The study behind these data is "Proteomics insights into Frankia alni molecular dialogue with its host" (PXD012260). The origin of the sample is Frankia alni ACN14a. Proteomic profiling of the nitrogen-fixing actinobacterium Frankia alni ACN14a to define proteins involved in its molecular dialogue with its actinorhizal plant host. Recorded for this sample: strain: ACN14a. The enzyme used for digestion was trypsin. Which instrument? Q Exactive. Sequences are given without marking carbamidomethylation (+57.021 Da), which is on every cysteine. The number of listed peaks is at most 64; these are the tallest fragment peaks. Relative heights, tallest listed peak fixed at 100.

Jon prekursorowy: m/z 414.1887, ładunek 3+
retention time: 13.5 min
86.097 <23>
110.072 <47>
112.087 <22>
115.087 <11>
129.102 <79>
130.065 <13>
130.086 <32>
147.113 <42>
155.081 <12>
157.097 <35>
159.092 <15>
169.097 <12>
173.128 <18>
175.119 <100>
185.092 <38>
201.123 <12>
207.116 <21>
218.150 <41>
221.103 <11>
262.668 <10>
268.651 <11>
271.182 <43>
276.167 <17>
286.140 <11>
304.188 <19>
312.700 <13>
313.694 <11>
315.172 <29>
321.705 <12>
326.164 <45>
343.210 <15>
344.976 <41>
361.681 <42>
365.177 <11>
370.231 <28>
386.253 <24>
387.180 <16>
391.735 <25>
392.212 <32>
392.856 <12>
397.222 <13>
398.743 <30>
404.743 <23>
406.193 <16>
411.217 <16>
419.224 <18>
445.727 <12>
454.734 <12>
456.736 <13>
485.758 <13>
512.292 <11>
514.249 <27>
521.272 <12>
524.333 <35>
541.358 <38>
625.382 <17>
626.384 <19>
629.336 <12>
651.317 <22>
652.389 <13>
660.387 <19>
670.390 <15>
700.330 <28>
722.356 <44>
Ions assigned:
- H immonium, 110.072
- R-NH3 immonium, 112.087
- W immonium, 159.092
- y1, 175.119
- y3++, 207.116
- b2-CH4SO, 221.103
- y2, 276.167
- y8+++, 365.177
- prec-CH4SO+++, 392.856
- y4, 512.292
What it could be:
* M(+15.99)HEEWVHTR, probability 0.90
Intensity explained: 18%
Bond coverage: 5 of 8
Organism: Frankia alni
Order not fixed by the main ion series: H2-W5